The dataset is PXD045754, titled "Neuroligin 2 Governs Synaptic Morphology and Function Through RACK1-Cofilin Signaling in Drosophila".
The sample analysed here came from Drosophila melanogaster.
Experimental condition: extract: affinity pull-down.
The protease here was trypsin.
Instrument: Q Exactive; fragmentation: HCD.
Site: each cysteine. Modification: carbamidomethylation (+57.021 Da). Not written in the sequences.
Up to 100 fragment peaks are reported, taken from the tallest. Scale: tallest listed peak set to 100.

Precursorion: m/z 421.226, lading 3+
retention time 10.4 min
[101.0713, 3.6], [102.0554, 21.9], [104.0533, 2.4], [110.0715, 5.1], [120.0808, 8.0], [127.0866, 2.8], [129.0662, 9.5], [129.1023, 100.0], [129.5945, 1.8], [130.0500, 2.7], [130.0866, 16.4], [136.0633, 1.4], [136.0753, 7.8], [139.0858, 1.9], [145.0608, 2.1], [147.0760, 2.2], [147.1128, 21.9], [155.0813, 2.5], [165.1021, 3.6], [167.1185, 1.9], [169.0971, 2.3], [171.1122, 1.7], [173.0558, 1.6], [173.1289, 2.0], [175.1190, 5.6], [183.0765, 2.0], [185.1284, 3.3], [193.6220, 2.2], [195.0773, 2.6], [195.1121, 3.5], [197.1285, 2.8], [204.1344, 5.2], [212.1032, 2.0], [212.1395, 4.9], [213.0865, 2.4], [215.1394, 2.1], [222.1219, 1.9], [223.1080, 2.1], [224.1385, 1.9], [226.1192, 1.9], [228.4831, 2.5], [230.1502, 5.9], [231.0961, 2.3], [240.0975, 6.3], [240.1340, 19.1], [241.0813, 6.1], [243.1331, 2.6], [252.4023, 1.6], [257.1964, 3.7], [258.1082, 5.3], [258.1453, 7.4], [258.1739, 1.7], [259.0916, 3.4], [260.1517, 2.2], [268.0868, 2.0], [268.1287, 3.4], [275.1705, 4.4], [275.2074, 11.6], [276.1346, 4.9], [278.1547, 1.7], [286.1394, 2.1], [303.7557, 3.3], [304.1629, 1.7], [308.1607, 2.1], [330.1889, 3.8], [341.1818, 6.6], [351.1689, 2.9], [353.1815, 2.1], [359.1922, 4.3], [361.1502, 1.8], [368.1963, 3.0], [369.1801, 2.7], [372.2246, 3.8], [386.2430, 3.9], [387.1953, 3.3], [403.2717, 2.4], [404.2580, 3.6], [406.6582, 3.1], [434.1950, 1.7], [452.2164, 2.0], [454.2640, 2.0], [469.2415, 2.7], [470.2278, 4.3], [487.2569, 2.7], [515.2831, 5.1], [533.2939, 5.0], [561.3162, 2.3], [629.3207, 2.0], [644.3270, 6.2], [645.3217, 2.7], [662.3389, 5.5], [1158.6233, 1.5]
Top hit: TKEQLEEEKK - near certain, 99%
Explained intensity: 53%; Neutral mass: 1260.656 Da; Order not shown by the fragments: T1-K2
Peaks accounted for: Q immonium = 101.0713, E immonium = 102.0554, y1-H2O = 129.1023, y2-NH3 2+ = 129.5945, y1-NH3 = 130.0866, y1 = 147.1128, y3-H2O 2+ = 193.6220, b2-H2O = 212.1395, b2 = 230.1502, y2-H2O = 257.1964, y4-H2O 2+ = 258.1453, y2 = 275.2074, b3-H2O = 341.1818, b3 = 359.1922, y3-H2O = 386.2430, y3 = 404.2580, b4-H2O = 469.2415, b4-NH3 = 470.2278, b4 = 487.2569, y4-H2O = 515.2831, y4 = 533.2939, y5-H2O = 644.3270, y5 = 662.3389